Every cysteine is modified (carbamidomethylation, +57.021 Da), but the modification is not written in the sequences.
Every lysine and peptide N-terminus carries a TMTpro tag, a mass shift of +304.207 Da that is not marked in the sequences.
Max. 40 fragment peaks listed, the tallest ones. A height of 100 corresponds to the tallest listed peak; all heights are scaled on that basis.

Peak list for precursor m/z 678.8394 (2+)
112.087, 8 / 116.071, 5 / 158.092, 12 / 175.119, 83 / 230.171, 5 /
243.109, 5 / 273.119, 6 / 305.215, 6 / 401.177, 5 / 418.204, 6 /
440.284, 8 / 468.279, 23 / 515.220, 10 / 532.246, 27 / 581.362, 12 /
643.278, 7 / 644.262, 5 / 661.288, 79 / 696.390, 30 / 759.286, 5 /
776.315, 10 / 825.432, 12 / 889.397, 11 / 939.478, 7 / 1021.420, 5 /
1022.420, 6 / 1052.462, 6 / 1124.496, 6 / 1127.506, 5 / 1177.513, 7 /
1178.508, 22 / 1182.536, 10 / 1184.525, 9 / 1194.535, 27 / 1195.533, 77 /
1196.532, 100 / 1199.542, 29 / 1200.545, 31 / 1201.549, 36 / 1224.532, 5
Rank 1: YIDENQDR
Certainty: 0.99
Other contenders: none
Modifications: only the fixed ones | Precursor mass error: +0.0 ppm | Protein: Cytosolic non-specific dipeptidase (CNDP2, Q96KP4) | Species: Homo sapiens | Precursor neutral mass: 1355.664 Da | Residues whose order the peaks leave open: Q6-D7
Peak labels: R-NH3 immonium at 112.087, y1-NH3 at 158.092, y1 at 175.119, NQ internal at 243.109, y2-NH3 at 273.119, intact tag at 305.215, y3-NH3 at 401.177, y3 at 418.204, a1 at 440.284, b1 at 468.279, y4-NH3 at 515.220, y4 at 532.246, b2 at 581.362, y5-H2O at 643.278, y5-NH3 at 644.262, y5 at 661.288, b3 at 696.390, y6-NH3 at 759.286, y6 at 776.315, b4 at 825.432, y7 at 889.397, b5 at 939.478

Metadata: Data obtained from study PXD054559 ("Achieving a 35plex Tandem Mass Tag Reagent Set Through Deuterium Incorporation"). The sample originates from Homo sapiens. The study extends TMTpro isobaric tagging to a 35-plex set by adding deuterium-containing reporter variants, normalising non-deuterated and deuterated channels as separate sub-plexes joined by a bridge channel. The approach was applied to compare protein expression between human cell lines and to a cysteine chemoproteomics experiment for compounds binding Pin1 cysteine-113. Conditions of this sample: material: cells. Digestion of the proteins employed trypsin. Fragmentation was carried out by HCD.